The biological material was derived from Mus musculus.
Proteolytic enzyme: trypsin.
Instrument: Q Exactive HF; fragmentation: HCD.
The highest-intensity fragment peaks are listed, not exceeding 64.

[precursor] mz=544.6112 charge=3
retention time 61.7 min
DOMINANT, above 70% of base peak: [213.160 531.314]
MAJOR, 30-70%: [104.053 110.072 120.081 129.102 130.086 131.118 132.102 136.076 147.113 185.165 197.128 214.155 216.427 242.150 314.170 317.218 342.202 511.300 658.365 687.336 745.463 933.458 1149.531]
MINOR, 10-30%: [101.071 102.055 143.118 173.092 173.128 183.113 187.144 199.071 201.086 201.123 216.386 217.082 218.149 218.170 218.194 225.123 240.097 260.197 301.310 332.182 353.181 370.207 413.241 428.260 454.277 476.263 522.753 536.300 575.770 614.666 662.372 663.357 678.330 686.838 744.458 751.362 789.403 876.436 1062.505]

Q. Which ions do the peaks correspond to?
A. 147.113 = y1 | 260.197 = y2 | 317.218 = y3 | 454.277 = y4 | 511.300 = y5 | 658.365 = y6 | 789.403 = y7 | 876.436 = y8 | 933.458 = y9 | 1062.505 = y10 | 1149.531 = y11 | 242.150 = b2 | 370.207 = b3 | 129.102 = y1-18 | 130.086 = y1-17 | 522.753 = y10-18(2+) | 686.838 = y13-18(2+) | 687.336 = y13-17(2+) | 751.362 = y14-17(2+) | 225.123 = b2-17 | 353.181 = b3-17 | 214.155 = a2 | 173.128 = int LS-28 | 183.113 = int LS-18 | 199.071 = int SE-18 | 201.123 = int LS | 217.082 = int SE | 101.071 = immonium Q | 102.055 = immonium E | 104.053 = immonium M | 110.072 = immonium H | 120.081 = immonium F

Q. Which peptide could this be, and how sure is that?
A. IQQLSEGSMFGHGLK
How sure: 99%
Alternative assignments: none